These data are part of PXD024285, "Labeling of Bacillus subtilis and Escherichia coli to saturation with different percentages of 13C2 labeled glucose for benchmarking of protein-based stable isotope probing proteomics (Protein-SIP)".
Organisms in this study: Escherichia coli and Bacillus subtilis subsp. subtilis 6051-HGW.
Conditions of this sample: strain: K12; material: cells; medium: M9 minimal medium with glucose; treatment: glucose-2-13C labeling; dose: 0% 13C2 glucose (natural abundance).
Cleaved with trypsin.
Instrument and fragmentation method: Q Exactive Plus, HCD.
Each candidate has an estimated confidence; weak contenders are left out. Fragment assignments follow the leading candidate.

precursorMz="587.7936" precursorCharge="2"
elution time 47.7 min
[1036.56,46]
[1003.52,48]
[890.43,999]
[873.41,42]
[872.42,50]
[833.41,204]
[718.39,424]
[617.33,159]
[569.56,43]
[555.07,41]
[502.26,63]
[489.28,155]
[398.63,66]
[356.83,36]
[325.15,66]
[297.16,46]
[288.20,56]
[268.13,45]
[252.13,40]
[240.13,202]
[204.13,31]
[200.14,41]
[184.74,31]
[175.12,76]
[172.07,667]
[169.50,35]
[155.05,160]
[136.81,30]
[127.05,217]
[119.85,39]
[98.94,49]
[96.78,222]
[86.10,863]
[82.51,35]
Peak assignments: 175.12 = y1 +R | 288.20 = y2 +I | 489.28 = y4 +NS | 617.33 = y5 +Q | 718.39 = y6 +T | 833.41 = y7 +D | 890.43 = y8 +G | 1003.52 = y9 +I | 502.26 = y9++ | 172.07 = b2 +GN | 872.42 = y8-H2O | 873.41 = y8-NH3 | 155.05 = b2-NH3 | 268.13 = b3-NH3 | 325.15 = b4-NH3 | 86.10 = immonium L/I
Proposed peptides:
#1 GNIGDTQNSIR (prob. 99%)
Modifications: none
Monoisotopic mass: 1173.5738 Da
Precursor mass error: -1.0 ppm
Matched intensity: 77%
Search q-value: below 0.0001
Measured neutral mass: 1173.573 Da